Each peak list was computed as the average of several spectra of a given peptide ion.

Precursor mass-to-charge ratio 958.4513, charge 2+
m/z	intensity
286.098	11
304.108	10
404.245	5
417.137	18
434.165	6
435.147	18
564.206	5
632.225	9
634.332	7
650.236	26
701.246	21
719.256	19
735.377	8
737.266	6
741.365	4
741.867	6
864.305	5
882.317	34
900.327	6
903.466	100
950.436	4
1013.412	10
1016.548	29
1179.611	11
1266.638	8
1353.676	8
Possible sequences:
- (+42.01)-SSSMQSSYLPATTESVAK, 99%
Modifications: acetylation on the N-terminus
Chemical formula: C80H130N20O32S
Calculated mass: 1914.8881 Da
Matched intensity: 91%
Residues whose order the peaks leave open: S1-S3, P10-A11, T13-E14, S15-K18
Identified fragments: b3-H2O 286.098, b3 304.108, y4 404.245, b4-H2O 417.137, SSMQ internal 434.165, b4 435.147, b6-H2O 632.225, y6 634.332, b6 650.236, b7-H2O 719.256, y7 735.377, b7 737.266, y14²⁺ 741.365, y14²⁺ iso1 741.867, b8-H2O 882.317, b8 900.327, y9 903.466, b9 1013.412, y10 1016.548, y11 1179.611, y12 1266.638, y13 1353.676

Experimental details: The sample comes from Zea mays. Peptide fragmentation: CID.